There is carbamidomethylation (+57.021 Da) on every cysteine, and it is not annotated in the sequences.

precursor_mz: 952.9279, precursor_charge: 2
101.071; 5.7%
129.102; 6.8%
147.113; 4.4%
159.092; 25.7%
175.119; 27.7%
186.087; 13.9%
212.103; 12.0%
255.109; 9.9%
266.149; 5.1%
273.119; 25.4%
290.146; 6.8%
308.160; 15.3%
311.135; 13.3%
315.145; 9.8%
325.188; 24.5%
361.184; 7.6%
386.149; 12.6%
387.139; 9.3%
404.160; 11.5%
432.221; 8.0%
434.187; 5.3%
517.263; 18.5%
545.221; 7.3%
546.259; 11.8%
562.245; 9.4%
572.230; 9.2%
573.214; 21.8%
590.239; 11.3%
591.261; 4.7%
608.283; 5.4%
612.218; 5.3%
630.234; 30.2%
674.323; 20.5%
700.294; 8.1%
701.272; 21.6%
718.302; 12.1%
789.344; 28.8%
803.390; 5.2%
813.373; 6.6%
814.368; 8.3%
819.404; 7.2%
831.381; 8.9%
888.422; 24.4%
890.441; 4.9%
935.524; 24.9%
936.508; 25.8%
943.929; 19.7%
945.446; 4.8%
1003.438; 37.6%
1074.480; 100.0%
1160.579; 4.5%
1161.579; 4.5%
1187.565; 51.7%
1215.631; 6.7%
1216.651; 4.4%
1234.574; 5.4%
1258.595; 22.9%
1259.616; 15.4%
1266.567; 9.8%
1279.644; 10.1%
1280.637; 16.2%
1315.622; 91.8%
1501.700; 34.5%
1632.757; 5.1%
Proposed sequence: QGSMWGAIADVDQNAADR - confident
Modifications: none
Monoisotopic mass: 1903.8483 Da
Error: -3.7 ppm
Intensity explained: 72%
Bond coverage: 16 of 17
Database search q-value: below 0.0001
Observed mass: 1903.841 Da
Fragment matches:
101.071; 5.7% a1
129.102; 6.8% ?
147.113; 4.4% ?
159.092; 25.7% immonium W
175.119; 27.7% y1
186.087; 13.9% b2
212.103; 12.0% ?
255.109; 9.9% b3-H2O
266.149; 5.1% ?
273.119; 25.4% b3
290.146; 6.8% y2
308.160; 15.3% ?
311.135; 13.3% ?
315.145; 9.8% int WGA
325.188; 24.5% ?
361.184; 7.6% y3
386.149; 12.6% b4-H2O
387.139; 9.3% ?
404.160; 11.5% b4
432.221; 8.0% y4
434.187; 5.3% ?
517.263; 18.5% ?
545.221; 7.3% ?
546.259; 11.8% y5
562.245; 9.4% a5
572.230; 9.2% b5-H2O
573.214; 21.8% b5-NH3
590.239; 11.3% b5
591.261; 4.7% ?
608.283; 5.4% ?
612.218; 5.3% ?
630.234; 30.2% b6-NH3
674.323; 20.5% y6
700.294; 8.1% b7-H2O
701.272; 21.6% b7-NH3
718.302; 12.1% b7
789.344; 28.8% y7
803.390; 5.2% a8
813.373; 6.6% b8-H2O
814.368; 8.3% ?
819.404; 7.2% ?
831.381; 8.9% b8
888.422; 24.4% y8
890.441; 4.9% ?
935.524; 24.9% ?
936.508; 25.8% ?
943.929; 19.7% precursor-H2O++
945.446; 4.8% ?
1003.438; 37.6% y9
1074.480; 100.0% y10
1160.579; 4.5% ?
1161.579; 4.5% ?
1187.565; 51.7% y11
1215.631; 6.7% ?
1216.651; 4.4% ?
1234.574; 5.4% ?
1258.595; 22.9% y12
1259.616; 15.4% ?
1266.567; 9.8% ?
1279.644; 10.1% ?
1280.637; 16.2% ?
1315.622; 91.8% y13
1501.700; 34.5% y14
1632.757; 5.1% y15

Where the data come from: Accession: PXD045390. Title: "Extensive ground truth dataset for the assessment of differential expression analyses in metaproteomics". The proteins underwent trypsin digestion. The fragmentation method was HCD, and the measurements were made on Orbitrap Exploris 480.